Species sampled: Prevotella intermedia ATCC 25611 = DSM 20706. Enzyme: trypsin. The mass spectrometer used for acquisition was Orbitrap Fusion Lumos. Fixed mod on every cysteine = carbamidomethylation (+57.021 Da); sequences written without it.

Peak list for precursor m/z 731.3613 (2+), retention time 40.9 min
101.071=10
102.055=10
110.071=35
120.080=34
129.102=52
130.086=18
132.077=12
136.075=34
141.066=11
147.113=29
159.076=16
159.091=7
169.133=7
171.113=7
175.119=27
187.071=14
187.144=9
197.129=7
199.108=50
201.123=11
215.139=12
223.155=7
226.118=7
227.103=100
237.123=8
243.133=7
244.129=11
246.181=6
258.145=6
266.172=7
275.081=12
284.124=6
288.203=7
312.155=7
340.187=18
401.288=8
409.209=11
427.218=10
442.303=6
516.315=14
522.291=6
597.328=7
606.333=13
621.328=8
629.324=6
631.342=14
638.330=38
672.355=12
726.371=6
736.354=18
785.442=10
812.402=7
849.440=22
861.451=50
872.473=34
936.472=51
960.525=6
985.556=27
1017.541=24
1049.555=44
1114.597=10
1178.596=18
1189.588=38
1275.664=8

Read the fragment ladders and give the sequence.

Precursor neutral mass is 1460.708 Da (m/z 731.3613, charge state 2+).

y ladder, read from the C-terminal end, beginning with water plus a proton (19.018):
y1 147.113: +128.095 = K
y2 246.181: +99.068 = V
y? 621.328: +375.147 = residues left unassigned
y? 736.354: +115.026 = D
y? 849.440: +113.086 = L/I
y? 936.472: +87.032 = S
y? 1049.555: +113.083 = L/I
y? 1178.596: +129.041 = E
Beyond the last y ion, up to the whole peptide (MH+): 283.12 = tentatively P + W, order unknown

b series, reading in from the N-terminus, initial value a proton (1.007):
b? 187.071: +186.064 = tentatively W, or A + D, or E + G, order unknown
b? 284.124: +97.053 = P
b? 726.371: +442.247 = residues left unassigned

These steps get as far as <gap 186.064>PELSLD<gap 375.147>VK, leaving the gaps open. L = Leu or Ile.

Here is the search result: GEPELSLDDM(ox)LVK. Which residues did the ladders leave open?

- GE: calculated 186.064, observed 186.064
- DM(ox)L: calculated 375.146, observed 375.147
Whole peptide: calculated 1460.707 Da, measured 1460.708.

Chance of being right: 99%
Fragment annotation:
ion	m/z
Imm-E	102.06
y1-H2O	129.10
y1-NH3	130.09
y1	147.11
a2	159.08
b2	187.07
y2	246.18
b3	284.12
internal PEL	340.19
internal PELS	427.22
y4-CH4SO	442.30
y11-CH4SO++	606.33
y5	621.33
y11-H2O++	629.32
y11++	638.33
y6-CH4SO	672.36
b7	726.37
y6	736.35
y7-CH4SO	785.44
y7	849.44
y8-CH4SO	872.47
y8	936.47
y9-CH4SO	985.56
y9	1049.56
y10-CH4SO	1114.60
y10	1178.60
Further peaks fit a co-eluting peptide: NCGDGVMVDDIIR (2+), giving y1 175.12, b2 275.08, y2 288.20, y3 401.29, y4 516.32, y5 631.34, y7 861.45, y9 1017.54, y11 1189.59